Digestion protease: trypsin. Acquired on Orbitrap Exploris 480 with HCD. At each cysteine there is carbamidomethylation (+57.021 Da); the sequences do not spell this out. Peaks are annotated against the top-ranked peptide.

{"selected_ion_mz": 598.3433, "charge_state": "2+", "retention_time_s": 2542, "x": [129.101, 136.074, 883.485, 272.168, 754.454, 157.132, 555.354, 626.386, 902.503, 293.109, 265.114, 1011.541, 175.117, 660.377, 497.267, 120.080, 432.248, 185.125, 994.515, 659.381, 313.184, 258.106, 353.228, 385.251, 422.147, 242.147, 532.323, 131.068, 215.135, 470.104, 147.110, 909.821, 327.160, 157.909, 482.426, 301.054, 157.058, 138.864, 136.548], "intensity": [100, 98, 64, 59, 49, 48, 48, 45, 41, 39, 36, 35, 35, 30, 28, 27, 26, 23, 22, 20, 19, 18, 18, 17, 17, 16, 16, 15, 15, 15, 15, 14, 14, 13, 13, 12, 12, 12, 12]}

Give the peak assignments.
mz,ion
175.12,y_1
272.17,y_2
385.25,y_3
555.35,y_5
626.39,y_6
754.45,y_7
883.49,y_8
1011.54,y_9
185.13,b_2
313.18,b_3
994.52,y_9-17
497.27,y_9-18^2
157.13,a_2
242.15,internal AGL

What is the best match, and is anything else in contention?
ALQEQAGLIPR
Certainty: 99%

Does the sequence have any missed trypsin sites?
There are none.

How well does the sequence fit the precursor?
The calculated m/z comes out at 598.3433, for an error of 0.0 ppm.